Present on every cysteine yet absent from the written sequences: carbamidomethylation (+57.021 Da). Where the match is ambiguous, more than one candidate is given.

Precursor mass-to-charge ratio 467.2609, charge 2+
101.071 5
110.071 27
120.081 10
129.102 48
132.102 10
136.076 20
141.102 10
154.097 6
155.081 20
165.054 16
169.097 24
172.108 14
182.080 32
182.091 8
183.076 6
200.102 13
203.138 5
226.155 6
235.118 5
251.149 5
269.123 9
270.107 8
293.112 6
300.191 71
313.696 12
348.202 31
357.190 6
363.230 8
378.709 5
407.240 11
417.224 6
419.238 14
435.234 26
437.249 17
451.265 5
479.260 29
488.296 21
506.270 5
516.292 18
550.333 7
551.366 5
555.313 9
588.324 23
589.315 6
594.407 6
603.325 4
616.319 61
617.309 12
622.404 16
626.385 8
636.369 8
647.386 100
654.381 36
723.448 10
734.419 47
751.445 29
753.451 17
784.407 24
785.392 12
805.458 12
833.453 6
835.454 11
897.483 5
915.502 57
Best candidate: QASPLHPAL
Estimated probability: 99%
Chemical formula: C42H68N12O12
Theoretical neutral mass: 932.5080 Da
Mass error: -0.8 ppm
Source protein: Glycosylated lysosomal membrane protein (GLMP, Q8WWB7)
Observed mass: 932.507 Da
Order not shown by the fragments: none
Peak annotations: 132.102 is y1; 203.138 is y2; 300.191 is y3; 437.249 is y4; 550.333 is y5; 647.386 is y6; 734.419 is y7; 805.458 is y8; 200.102 is b2; 419.238 is y4-H2O; 182.091 is b2-H2O; 183.076 is b2-NH3; 269.123 is b3-H2O; 270.107 is b3-NH3; 479.260 is b5-H2O; 616.319 is b6-H2O; 617.309 is b6-NH3; 357.190 is b7-H2O²⁺; 784.407 is b8-H2O; 785.392 is b8-NH3; 101.071 is a1; 172.108 is a2; 141.102 is internal-PA-CO; 169.097 is internal-PA; 235.118 is internal-HP; 251.149 is internal-LH; 348.202 is internal-PLH; 435.234 is internal-SPLH; 516.292 is internal-PLHPA; 110.071 is immonium H

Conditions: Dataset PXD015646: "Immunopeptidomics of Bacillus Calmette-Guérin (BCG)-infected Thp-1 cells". Recorded for this sample: organism: Homo sapiens infected with Mycobacterium bovis BCG; strain: THP-1; material: macrophage-like cells (PMA-differentiated); treatment: infection with BCG-GFP; extract: HLA class I-bound peptides (W6/32 immunoprecipitation); fraction: pooled odd HPLC fractions. No protease digestion was performed before the peptides were measured. The instrument used was Orbitrap Fusion Lumos.